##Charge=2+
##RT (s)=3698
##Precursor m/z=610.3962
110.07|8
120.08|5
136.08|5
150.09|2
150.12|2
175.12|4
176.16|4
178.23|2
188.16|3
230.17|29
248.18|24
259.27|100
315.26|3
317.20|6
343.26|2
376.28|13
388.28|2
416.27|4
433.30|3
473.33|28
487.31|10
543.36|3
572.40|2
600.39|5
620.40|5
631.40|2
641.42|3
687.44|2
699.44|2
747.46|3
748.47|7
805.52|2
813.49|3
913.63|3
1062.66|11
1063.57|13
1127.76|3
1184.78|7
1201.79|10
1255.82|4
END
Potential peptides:
- (+229.16)-SVAIFPK(+229.16), probability 99%
Mods: a TMT 6/10/11-plex tag on the N-terminus and a TMT 6/10/11-plex tag on K7
Chemical formula: C53[13C]8H100N10[15N]2O13
Mass error: +3.0 ppm
Matched intensity: 32%
From protein: Glycogen biosynthesis protein GlgD (glgD, P39124)
Position in protein: 54-60
Ions assigned:
* 376.28 = y1
* 473.33 = y2
* 620.40 = y3
* 317.20 = b1
* 416.27 = b2
* 487.31 = b3
* 600.39 = b4
* 747.46 = b5
* 388.28 = a2
* 572.40 = a4
* 120.08 = Imm-F
* 230.17 = cleaved tag

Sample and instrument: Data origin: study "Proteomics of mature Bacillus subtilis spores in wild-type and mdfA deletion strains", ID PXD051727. The sample analysed here came from Bacillus subtilis PY79. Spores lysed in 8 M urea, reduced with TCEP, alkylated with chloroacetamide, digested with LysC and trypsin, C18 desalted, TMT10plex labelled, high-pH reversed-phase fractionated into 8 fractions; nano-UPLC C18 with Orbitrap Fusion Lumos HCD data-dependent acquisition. Sample details: strain: PY79; material: mature spores; extract: high pH reversed-phase peptide fraction; fraction: 7. Proteolysis: trypsin.